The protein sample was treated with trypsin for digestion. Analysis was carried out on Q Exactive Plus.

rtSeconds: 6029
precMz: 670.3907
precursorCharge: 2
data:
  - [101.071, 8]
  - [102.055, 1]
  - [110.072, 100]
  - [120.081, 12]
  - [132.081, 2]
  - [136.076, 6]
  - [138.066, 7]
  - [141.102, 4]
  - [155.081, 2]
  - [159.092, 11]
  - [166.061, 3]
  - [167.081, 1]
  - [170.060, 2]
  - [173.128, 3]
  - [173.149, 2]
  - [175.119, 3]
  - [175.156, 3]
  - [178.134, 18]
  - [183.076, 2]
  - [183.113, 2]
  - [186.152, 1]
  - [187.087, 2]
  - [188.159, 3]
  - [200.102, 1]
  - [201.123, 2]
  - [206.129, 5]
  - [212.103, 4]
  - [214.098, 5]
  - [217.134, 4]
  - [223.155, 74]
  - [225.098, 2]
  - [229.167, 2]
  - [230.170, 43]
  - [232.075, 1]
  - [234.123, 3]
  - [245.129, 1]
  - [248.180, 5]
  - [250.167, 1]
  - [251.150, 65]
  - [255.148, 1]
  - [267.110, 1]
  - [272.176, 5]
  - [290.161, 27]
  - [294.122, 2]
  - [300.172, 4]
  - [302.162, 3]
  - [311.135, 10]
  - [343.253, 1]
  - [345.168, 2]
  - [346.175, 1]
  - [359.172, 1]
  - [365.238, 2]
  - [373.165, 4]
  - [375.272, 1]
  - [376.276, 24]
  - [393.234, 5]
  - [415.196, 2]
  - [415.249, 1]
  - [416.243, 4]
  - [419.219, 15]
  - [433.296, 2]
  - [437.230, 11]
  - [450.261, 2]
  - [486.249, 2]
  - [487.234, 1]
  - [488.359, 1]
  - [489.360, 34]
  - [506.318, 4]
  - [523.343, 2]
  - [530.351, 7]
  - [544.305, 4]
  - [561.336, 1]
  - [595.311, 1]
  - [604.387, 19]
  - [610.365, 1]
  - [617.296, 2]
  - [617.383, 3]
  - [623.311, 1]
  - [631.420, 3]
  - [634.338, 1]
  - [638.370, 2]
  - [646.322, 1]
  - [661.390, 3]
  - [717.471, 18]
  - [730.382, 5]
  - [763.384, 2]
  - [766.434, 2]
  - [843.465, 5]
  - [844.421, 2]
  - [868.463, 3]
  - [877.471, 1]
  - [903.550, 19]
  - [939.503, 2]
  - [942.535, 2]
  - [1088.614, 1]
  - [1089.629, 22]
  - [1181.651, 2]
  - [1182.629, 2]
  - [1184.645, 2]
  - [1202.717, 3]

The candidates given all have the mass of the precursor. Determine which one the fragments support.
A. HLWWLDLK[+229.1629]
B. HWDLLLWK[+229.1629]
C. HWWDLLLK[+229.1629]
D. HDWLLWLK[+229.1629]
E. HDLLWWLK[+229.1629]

A (HLWWLDLK[+229.1629]). Count of matched b and y ions: 10 for A, 2 for B, 3 for C, 3 for D and 3 for E.

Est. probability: 0.99
Explained peaks: {"110.072": "imm. H", "159.092": "imm. W", "223.155": "a_2", "230.170": "intact tag", "251.150": "b_2", "272.176": "LW-CO internal", "300.172": "LW internal", "373.165": "WW internal", "376.276": "y_1", "415.196": "WLD internal", "419.219": "b_3-H2O", "437.230": "b_3", "486.249": "LWW internal", "489.360": "y_2", "595.311": "a_4", "604.387": "y_3", "623.311": "b_4", "661.390": "precursor-H2O^2", "717.471": "y_4", "903.550": "y_5", "1089.629": "y_6", "1202.717": "y_7"}